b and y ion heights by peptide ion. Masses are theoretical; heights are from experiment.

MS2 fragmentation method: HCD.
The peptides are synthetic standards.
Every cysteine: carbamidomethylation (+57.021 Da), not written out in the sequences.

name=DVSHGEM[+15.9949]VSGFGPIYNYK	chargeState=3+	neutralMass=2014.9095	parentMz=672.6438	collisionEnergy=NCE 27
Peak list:
147.113   91 y1
215.103   84 b2
310.176   82 y2
313.132   22 b6^2
386.650   377 b7^2
399.213   754 y6^2
424.219   207 y3
427.724   349 y7^2
436.184   193 b8^2
439.194   59 b4
479.700   310 b9^2
496.215   28 b5
501.258   108 y8^2
508.211   184 b10^2
529.769   34 y9^2
573.285   39 y10^2
581.745   61 b11^2
587.282   495 y4
610.256   80 b12^2
622.819   25 y11^2
625.258   143 b6
658.782   34 b13^2
700.366   226 y5
772.293   604 b7
797.419   872 y6
854.441   999 y7
871.361   398 b8
958.393   127 b9
1001.509   201 y8
1015.415   466 b10
1058.531   516 y9
1145.563   261 y10
1162.483   126 b11
1219.505   122 b12

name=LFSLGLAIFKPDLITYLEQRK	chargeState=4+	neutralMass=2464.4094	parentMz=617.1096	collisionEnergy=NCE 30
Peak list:
147.113   62 y1
261.160   353 b2
348.192   60 b3
418.735   34 y6^2
431.272   52 y3
469.259   71 y7^2
560.315   102 y4
612.352   112 y15^3
650.047   42 y16^3
669.054   396 y17^3
673.399   96 y5
688.383   162 y11^2
706.749   137 y18^3
735.760   999 y19^3
752.430   57 y12^2
784.782   273 y20^3
825.964   221 y13^2
836.462   68 y6
882.506   140 y14^2
918.025   223 y15^2
937.510   108 y7
1003.078   79 y17^2

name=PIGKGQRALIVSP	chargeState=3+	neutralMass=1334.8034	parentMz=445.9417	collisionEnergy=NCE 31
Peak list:
116.071   999 y1
203.103   411 y2
211.144   135 b2
268.166   35 b3
396.261   14 b4
404.743   53 b8^2
453.282   12 b5
461.285   438 b9^2
517.827   471 b10^2
567.361   126 b11^2
610.877   48 b12^2
737.442   5 b7
808.479   14 b8
921.563   69 b9
1034.647   71 b10
1133.715   8 b11

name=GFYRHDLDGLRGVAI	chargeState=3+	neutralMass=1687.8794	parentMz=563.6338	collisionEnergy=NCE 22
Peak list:
132.102   294 y1
203.139   200 y2
205.097   34 b2
331.164   63 b5^2
388.677   405 b6^2
445.219   489 b7^2
502.733   456 b8^2
515.330   44 y5
524.262   26 b4
531.244   60 b9^2
583.320   35 y11^2
587.786   29 b10^2
628.414   26 y6
661.320   43 b5
665.836   44 b11^2
685.436   251 y7
742.902   270 y13^2
743.881   422 b13^2
776.347   56 b6
779.400   999 b14^2
800.462   283 y8
913.547   106 y9

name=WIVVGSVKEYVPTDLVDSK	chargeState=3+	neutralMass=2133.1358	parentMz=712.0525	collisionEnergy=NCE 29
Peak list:
147.113   66 y1
234.145   237 y2
300.171   448 b2
349.172   118 y3
399.239   199 b3
437.729   410 y8^2
448.240   56 y4
498.307   40 b4
499.787   16 b9^2
561.324   86 y5
581.319   27 b10^2
676.351   88 y6
679.379   15 b12^2
697.364   32 y12^2
746.898   35 y13^2
777.399   92 y7
790.414   59 y14^2
818.925   175 y15^2
868.459   280 y16^2
874.452   999 y8
917.993   773 y17^2
973.520   112 y9
974.536   170 y18^2
998.567   70 b9
1136.583   115 y10
1161.630   133 b10
1260.699   80 b11
1265.626   87 y11
1393.721   44 y12

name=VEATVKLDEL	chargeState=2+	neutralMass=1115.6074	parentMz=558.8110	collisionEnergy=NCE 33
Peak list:
132.102   228 y1
229.118   999 b2
261.145   22 y2
300.155   134 b3
376.171   18 y3
401.203   82 b4
489.255   28 y4
500.271   20 b5
617.350   459 y5
628.366   215 b6
716.419   184 y6
741.451   24 b7
817.467   172 y7
856.477   59 b8
888.504   546 y8
985.520   54 b9
1017.546   149 y9

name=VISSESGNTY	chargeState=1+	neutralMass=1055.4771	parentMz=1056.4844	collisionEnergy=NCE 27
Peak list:
213.160   467 b2
283.129   203 y2
300.192   308 b3
387.224   144 b4
397.172   145 y3
454.193   153 y4
516.266   452 b5
541.225   550 y5
603.298   354 b6
660.320   300 b7
670.268   219 y6
757.300   382 y7
774.363   644 b8
844.332   398 y8
875.411   999 b9
957.416   32 y9

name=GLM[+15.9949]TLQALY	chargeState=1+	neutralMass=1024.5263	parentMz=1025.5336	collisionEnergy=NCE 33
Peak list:
171.113   152 b2
182.081   151 y1
295.165   206 y2
318.148   934 b3
419.196   999 b4
494.261   166 y4
532.280   522 b5
660.339   206 b6
731.376   836 b7
844.460   180 b8

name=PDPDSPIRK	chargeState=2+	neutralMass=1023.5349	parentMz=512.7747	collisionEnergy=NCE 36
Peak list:
147.113   20 y1
213.087   677 b2
257.179   9 y4^2
300.695   44 y5^2
303.214   29 y2
310.140   3 b3
358.208   18 y6^2
406.735   581 y7^2
416.298   19 y3
425.167   13 b4
439.722   4 b8^2
464.248   51 y8^2
512.199   8 b5
513.351   349 y4
600.383   846 y5
715.410   350 y6
812.462   999 y7
878.437   2 b8
927.489   130 y8

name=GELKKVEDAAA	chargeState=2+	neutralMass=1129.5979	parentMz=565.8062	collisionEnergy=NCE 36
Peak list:
161.092   703 y2
187.071   999 b2
300.155   129 b3
392.732   281 b7^2
428.250   175 b4
450.245   268 b8^2
485.764   235 b9^2
556.345   85 b5
655.414   227 b6
703.362   204 y7
784.456   745 b7
831.457   186 y8
899.483   133 b8
944.541   96 y9
970.520   255 b9

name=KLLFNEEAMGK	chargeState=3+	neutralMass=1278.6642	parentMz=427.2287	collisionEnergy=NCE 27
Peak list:
147.113   457 y1
203.610   29 y4^2
204.134   765 y2
242.186   100 b2
335.175   492 y3
355.270   531 b3
406.212   999 y4
502.339   354 b4
535.254   420 y5
538.776   21 b9^2
616.382   136 b5
664.297   207 y6
745.424   200 b6
778.340   46 y7
874.467   56 b7

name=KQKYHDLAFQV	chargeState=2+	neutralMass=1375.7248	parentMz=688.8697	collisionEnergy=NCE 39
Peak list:
118.086   704 y1
246.145   399 y2
257.161   782 b2
343.193   247 b5^2
385.256   372 b3
400.706   694 b6^2
457.248   678 b7^2
492.767   999 b8^2
548.319   307 b4
566.301   279 b9^2
685.378   477 b5
800.405   533 b6
913.489   497 b7
984.526   777 b8
1120.579   786 y9
1131.595   341 b9
1248.637   308 y10

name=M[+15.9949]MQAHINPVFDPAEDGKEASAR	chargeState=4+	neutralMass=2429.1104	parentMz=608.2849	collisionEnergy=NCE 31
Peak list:
175.119   65 y1
279.083   52 b2
308.123   33 b5^2
333.188   22 y3
359.696   55 y7^2
364.665   26 b6^2
377.519   46 y11^3
404.225   55 y4
417.209   28 y8^2
421.686   365 b7^2
470.212   158 b8^2
481.731   53 y9^2
517.249   43 y10^2
519.747   24 b9^2
530.258   83 y15^3
533.268   120 y5
565.775   999 y11^2
593.281   28 b10^2
615.238   115 b5
623.289   121 y12^2
696.823   362 y13^2
718.019   23 y20^3
718.384   134 y7
728.322   58 b6
746.357   60 y14^2
794.884   126 y15^2
833.411   157 y8
842.365   210 b7
851.905   39 y16^2
908.447   20 y17^2
962.454   78 y9
1033.491   53 y10
1038.486   24 b9
1130.544   143 y11
1245.571   40 y12
1392.639   39 y13